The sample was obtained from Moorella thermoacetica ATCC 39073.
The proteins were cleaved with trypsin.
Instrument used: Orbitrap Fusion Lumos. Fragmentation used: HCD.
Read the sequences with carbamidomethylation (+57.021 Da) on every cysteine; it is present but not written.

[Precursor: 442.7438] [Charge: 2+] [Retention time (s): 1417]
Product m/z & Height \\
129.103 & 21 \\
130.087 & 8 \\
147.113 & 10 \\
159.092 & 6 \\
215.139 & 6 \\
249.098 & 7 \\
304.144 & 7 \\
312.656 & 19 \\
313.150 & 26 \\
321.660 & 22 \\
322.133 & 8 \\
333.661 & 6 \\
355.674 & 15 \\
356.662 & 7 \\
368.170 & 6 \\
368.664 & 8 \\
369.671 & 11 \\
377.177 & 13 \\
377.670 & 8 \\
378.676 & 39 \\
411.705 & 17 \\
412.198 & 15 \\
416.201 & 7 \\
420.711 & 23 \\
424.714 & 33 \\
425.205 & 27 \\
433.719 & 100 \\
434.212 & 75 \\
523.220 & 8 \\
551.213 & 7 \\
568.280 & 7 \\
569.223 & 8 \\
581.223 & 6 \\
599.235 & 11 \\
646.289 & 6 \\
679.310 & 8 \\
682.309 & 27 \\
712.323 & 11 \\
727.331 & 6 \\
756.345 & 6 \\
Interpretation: ATSDIHLK
Estimated confidence: very low
Not ruled out: n/a
Annotated peaks: 129.103 (y1-H2O), 130.087 (y1-NH3), 147.113 (y1), 304.144 (b6-H2O++), 313.150 (b6++)